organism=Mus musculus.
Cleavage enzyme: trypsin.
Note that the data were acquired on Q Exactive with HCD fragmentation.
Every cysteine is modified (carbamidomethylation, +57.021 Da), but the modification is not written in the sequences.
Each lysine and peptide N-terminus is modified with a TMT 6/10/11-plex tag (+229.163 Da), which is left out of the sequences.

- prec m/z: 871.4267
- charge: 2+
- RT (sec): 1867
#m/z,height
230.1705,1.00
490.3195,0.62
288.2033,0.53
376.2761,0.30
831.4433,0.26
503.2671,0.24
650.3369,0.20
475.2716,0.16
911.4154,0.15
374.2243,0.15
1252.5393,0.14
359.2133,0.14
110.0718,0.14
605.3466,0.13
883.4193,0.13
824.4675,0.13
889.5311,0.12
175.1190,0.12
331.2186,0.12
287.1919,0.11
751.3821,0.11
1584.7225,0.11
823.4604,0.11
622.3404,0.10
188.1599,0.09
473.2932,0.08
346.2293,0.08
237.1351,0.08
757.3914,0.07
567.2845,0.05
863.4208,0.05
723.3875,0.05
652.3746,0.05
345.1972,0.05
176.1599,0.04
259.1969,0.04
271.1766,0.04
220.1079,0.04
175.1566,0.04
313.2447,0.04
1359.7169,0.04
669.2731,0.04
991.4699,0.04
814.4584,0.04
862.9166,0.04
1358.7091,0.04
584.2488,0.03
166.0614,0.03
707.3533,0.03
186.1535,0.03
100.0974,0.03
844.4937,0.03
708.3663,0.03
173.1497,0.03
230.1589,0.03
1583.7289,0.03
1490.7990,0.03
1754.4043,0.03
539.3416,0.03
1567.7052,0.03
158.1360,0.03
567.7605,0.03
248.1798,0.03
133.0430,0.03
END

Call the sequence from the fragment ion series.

The precursor is at m/z 871.4267, its charge is 2+, and its neutral mass is 1740.839 Da.

y ladder from the C-terminus, baseline water + proton = 19.018:
y1 376.2761: +357.2583 = K(+229.16)
y2 490.3195: +114.0434 = N
y3 605.3466: +115.0271 = D
y5 831.4433: +226.0967 = tentatively E + P, order unknown
y6 991.4699: +160.0266 = C(+57.02)
From the last y ion to the intact peptide (MH+): 750.38 = a gap, not read here

Series: b; read from: N-terminus; start: a proton (1.007):
b1 287.1919: +286.1846 = G with the terminal +229.16
b2 374.2243: +87.0324 = S
b3 503.2671: +129.0428 = E
b4 650.3369: +147.0698 = F
b5 751.3821: +101.0452 = T
b6 911.4154: +160.0333 = C(+57.02)
b? 1252.5393: +341.1239 = a gap, not read here
Subtract the last b ion from the whole peptide (MH+, less water): 471.30 = tentatively K(+229.16) + N, order unknown

Combined: GSEFTC{226.0967}DNK. These steps give only the mass of each gap.

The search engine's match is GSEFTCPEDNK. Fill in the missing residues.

PE weighs 226.095, for the gap of 226.0967.
The whole peptide comes to 1740.839 Da, against 1740.839 measured.

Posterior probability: 99%
Peak labels: y1 (376.2761), y2 (490.3195), y3 (605.3466), y5 (831.4433), y6 (991.4699), b1 (287.1919), b2 (374.2243), b3 (503.2671), b4 (650.3369), b5 (751.3821), b6 (911.4154), b9 (1252.5393), y2-17 (473.2932), a1 (259.1969), a2 (346.2293), a3 (475.2716), a4 (622.3404), a5 (723.3875), a6 (883.4193), prec-17^2 (862.9166), imm. C(cam) (133.0430), tag ion (230.1705), prec-17^2+i (863.4208)